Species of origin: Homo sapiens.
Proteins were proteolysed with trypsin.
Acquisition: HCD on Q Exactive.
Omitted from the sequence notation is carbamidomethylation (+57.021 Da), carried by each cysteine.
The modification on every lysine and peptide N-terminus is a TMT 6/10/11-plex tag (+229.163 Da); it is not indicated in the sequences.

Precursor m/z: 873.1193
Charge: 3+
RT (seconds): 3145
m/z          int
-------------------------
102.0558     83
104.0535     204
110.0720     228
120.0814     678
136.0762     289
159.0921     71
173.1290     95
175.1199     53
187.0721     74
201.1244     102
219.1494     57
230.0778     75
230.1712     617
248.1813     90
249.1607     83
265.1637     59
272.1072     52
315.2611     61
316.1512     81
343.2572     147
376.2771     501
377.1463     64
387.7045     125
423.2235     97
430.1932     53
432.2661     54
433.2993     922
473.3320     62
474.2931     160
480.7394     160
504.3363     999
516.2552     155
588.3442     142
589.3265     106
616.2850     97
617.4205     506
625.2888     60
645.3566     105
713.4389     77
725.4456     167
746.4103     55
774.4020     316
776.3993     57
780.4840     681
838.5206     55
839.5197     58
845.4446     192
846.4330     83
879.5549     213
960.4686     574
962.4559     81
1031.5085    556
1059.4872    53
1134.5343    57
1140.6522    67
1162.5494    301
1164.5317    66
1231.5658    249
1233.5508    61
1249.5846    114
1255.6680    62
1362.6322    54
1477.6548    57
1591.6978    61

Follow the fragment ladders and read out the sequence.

The precursor, m/z 873.1193 with charge state 3+, has neutral mass 2616.336 Da.

y fragments, read from the C-terminus, starting with one water and one proton (19.018):
y1 376.2771: +357.2593 = K(+229.16)
y2 433.2993: +57.0222 = G
y3 504.3363: +71.0370 = A
y4 617.4205: +113.0842 = L/I
y5 780.4840: +163.0635 = Y
y6 879.5549: +99.0709 = V
y ion 1140.6522: +261.0973 = a mass that would fit C(+57.02) + T, or F + N, or M(+15.99) + N
y ion 1255.6680: +115.0158 = D
The whole peptide (MH+) lies 1361.68 above the last y ion, matching a gap, left open

b series, N-terminal residue first, counted from a proton (1.007):
b1 343.2572: +342.2499 = L/I with the terminal +229.16
b2 474.2931: +131.0359 = M
b3 588.3442: +114.0511 = N
b4 645.3566: +57.0124 = G
b5 774.4020: +129.0454 = E
b6 845.4446: +71.0426 = A
b7 960.4686: +115.0240 = D
b8 1031.5085: +71.0399 = A
b9 1162.5494: +131.0409 = M
b10 1249.5846: +87.0352 = S

Between the cleavages of b 1249.5846 and y 1255.6680, by the precursor mass: 113.10 = L/I

Partial sequence: LMNGEADAMSLD<261.0973>VYLAGK. L stands for leucine or isoleucine, which have the same mass.

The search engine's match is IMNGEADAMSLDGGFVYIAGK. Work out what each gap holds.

261.0973 = GGF (calculated 261.111)
Its calculated mass is 2616.333 Da, and the precursor gives 2616.336.

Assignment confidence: 0.99
Explained peaks:
y3 504.3363
y2 433.2993
y5 780.4840
immonium F 120.0814
tag ion 230.1712
b7 960.4686
b8 1031.5085
y4 617.4205
y1 376.2771
b5 774.4020
b9 1162.5494
immonium Y 136.0762
b10-H2O 1231.5658
y6 879.5549
immonium M 104.0535
b6 845.4446
b2 474.2931
b1 343.2572
b3 588.3442
b10 1249.5846
b4 645.3566
int. SL 201.1244
int. SL-CO 173.1290
immonium E 102.0558
int. SLD 316.1512
int. DGG 230.0778
int. GE 187.0721
y9 1140.6522
int. DGGF 377.1463
y10 1255.6680
a1 315.2611
a5 746.4103